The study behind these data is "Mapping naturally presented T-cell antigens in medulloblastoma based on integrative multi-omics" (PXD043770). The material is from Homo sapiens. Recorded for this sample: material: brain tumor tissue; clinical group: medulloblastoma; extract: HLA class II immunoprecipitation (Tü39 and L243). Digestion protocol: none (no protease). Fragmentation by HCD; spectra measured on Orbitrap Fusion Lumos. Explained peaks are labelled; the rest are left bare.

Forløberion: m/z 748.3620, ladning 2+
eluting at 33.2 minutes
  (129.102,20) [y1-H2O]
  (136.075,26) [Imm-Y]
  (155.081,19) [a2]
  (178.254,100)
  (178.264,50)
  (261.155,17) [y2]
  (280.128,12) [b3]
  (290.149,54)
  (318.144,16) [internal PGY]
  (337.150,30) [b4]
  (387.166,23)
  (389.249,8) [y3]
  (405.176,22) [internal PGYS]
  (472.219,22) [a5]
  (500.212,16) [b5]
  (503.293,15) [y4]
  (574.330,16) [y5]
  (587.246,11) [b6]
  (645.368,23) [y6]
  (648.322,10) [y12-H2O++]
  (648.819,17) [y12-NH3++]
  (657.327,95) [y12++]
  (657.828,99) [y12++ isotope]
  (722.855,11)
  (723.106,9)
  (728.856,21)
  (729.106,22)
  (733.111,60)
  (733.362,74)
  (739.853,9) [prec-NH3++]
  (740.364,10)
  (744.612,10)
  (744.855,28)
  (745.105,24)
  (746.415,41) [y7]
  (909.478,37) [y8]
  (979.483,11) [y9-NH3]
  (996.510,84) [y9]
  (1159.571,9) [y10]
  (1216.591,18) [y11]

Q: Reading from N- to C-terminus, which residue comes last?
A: Lysine [K].

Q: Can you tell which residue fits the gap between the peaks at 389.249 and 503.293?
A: Difference 114.044, in line with asparagine (N) (residue mass 114.043).

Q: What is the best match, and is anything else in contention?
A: (pyro)-QAPGYSYTAANKNK [99%]

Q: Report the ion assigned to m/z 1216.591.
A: The peak at m/z 1216.591 is the ion y11, which here means the last 11 residues (GYSYTAANKNK), charge 1+.

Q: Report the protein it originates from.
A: Cytochrome c (CYCS, P99999), residues 43 to 56.

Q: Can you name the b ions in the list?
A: b3, b4, b5 and b6.